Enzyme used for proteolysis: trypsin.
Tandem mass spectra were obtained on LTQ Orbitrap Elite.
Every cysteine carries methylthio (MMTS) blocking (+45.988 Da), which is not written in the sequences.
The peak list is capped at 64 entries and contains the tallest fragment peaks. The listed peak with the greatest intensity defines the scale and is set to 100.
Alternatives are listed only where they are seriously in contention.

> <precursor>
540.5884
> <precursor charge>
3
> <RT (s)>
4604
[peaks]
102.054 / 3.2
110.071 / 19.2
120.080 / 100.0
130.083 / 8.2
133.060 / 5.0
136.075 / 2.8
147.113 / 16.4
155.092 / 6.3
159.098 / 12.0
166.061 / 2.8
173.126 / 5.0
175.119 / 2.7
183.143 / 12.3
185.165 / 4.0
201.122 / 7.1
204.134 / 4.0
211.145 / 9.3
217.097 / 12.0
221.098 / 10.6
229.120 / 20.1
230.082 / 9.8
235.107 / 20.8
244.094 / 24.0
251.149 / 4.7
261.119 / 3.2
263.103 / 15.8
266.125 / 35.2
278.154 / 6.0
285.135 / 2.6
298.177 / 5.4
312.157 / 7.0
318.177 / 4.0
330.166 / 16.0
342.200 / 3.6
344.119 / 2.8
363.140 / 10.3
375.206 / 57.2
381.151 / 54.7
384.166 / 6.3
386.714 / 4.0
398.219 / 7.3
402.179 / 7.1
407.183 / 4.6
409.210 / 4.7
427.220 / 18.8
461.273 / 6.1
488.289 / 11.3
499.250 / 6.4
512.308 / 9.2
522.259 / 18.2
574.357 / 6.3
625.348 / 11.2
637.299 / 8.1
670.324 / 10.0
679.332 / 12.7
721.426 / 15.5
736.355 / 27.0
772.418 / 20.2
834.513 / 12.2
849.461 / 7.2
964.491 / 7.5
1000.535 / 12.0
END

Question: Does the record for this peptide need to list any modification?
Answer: Modifications to report: none.

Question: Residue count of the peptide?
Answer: Peptide length = 13 residues.

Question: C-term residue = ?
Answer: Lysine, symbol K.

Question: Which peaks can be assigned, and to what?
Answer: 147.113 (y1+) | 278.154 (y2+) | 375.206 (y3+) | 488.289 (y4+) | 625.348 (y5+) | 772.418 (y6+) | 386.714 (y6++) | 1000.535 (y8+) | 679.332 (y11++) | 263.103 (b2+) | 670.324 (y11-H2O++) | 235.107 (a2+) | 344.119 (int(DNN)) | 398.219 (int(FHI)) | 102.054 (immonium E) | 110.071 (immonium H) | 120.080 (immonium F)

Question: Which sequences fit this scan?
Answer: FDNNEEVFHIPMK
Certainty: 99%

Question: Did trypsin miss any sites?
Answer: The peptide contains none.